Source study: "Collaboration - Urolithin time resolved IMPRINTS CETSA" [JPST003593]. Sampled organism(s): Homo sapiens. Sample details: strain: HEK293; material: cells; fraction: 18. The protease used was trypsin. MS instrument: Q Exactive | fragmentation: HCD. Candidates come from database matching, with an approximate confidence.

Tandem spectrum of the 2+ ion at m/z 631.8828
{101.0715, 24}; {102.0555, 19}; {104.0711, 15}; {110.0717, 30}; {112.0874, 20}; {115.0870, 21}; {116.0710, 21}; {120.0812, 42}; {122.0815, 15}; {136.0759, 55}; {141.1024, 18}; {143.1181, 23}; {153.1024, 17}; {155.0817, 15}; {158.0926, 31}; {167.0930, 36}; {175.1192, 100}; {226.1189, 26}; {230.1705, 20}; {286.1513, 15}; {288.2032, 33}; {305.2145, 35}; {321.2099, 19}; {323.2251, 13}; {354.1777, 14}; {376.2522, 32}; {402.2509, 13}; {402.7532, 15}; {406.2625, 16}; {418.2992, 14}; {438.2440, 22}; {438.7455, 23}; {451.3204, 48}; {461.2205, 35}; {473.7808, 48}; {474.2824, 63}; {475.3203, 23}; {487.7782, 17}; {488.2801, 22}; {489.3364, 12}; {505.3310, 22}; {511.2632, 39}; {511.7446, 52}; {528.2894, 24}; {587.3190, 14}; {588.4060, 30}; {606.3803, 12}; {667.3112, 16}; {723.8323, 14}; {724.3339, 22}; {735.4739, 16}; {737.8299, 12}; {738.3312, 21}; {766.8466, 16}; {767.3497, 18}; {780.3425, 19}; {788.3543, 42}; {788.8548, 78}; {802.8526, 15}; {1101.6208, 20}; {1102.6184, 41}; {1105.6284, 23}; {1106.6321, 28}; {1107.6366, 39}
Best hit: (tmtpro)-AVLFPQQR
Estimated probability: 0.95
Modified residues: a TMTpro tag on the N-terminus
Elemental formula: C52[13C]7H96N14[15N]2O14
Calculated mass: 1261.7467 Da
Intensity explained: 26%
Source protein: Helicase SRCAP (SRCAP, Q6ZRS2)
Position in protein: 1958-1965
Taxon: Homo sapiens
Neutral mass: 1261.751 Da
Stretches of unproven order: P5-Q7
Annotated peaks: 175.1192 -> y1 | 528.2894 -> y4 | 376.2522 -> b1 | 475.3203 -> b2 | 588.4060 -> b3 | 735.4739 -> b4 | 158.0926 -> y1-NH3 | 286.1513 -> y2-NH3 | 511.2632 -> y4-NH3 | 354.1777 -> int(PQQ) | 101.0715 -> immonium Q | 112.0874 -> immonium R-NH3 | 120.0812 -> immonium F | 305.2145 -> tag ion